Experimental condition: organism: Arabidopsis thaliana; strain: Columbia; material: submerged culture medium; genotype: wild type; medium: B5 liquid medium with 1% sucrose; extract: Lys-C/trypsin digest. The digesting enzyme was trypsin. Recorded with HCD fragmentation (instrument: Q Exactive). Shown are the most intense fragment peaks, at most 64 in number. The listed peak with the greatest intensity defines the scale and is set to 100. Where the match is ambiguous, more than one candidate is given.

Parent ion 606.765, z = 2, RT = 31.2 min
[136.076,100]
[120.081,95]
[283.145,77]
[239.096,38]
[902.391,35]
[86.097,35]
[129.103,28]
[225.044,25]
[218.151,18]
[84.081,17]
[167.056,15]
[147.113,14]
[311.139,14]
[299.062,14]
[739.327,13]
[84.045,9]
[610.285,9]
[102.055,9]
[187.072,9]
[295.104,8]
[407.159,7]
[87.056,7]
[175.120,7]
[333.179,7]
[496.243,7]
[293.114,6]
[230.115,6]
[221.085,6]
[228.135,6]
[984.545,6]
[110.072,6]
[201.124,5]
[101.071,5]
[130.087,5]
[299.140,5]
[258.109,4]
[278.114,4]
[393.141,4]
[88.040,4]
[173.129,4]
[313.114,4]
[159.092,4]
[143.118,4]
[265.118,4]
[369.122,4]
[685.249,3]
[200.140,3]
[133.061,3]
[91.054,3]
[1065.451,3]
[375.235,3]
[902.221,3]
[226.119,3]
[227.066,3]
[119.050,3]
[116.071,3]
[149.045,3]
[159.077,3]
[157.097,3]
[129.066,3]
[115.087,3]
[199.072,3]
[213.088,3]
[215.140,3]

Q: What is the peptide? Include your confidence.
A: FYYENYDAK
Probability correct: 99%

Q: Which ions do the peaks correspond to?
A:
136.076: imm(Y)
120.081: imm(F)
283.145: a2+
902.391: y7+
129.103: y1-H2O+
218.151: y2+
84.081: imm(K-NH3)
147.113: y1+
311.139: b2+
739.327: y6+
84.045: imm(E-H2O)
610.285: y5+
102.055: imm(E)
187.072: int(DA)
407.159: int(YEN)
87.056: imm(N)
333.179: y3+
496.243: y4+
293.114: int(YE)
201.124: y2-NH3+
130.087: y1-NH3+
278.114: int(NY)
393.141: int(NYD)
88.040: imm(D)
265.118: int(YE-CO)
200.140: y2-H2O+
1065.451: y8+
159.077: int(DA-CO)

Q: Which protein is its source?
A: Malectin-like domain-containing protein (At3g46280, A0A654FD87, Arabidopsis thaliana), residues 97 to 105; it is shared, with other genes numbering 4.